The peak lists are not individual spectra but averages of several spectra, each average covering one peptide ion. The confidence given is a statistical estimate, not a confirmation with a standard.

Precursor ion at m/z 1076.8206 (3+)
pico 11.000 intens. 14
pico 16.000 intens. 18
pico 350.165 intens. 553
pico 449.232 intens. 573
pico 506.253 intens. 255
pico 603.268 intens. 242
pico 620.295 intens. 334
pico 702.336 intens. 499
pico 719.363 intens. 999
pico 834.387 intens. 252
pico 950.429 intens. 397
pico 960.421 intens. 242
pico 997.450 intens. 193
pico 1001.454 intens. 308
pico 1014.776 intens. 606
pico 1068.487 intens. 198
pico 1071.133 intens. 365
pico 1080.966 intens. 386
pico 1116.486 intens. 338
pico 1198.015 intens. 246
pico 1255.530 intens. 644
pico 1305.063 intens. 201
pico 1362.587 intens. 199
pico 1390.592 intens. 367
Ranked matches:
1. SVYVGNVDYAC(cam)TPEEVQQHFQAC(cam)GTVNR [probable, 90%]
Modified residues: carbamidomethylation on C11 and carbamidomethylation on C23
Chemical formula: C137H206N40O47S2
Monoisotopic mass: 3227.4400 Da
Residues whose order the peaks leave open: S1-V2, C11-T12, P13-R28
Labelled peaks: b3 at 350.165, b4 at 449.232, b5 at 506.253, b6-NH3 at 603.268, b6 at 620.295, b7-NH3 at 702.336, b7 at 719.363, b8 at 834.387, y16++ at 950.429, y25+++ at 960.421, b9 at 997.450, y26+++ at 1014.776, b10 at 1068.487, precursor-NH3+++ at 1071.133, y18++ at 1080.966, y19++ at 1116.486, y20++ at 1198.015, y21++ at 1255.530, y22++ at 1305.063, y24++ at 1390.592

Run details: The sample is from Zea mays. For these spectra the fragmentation method was CID.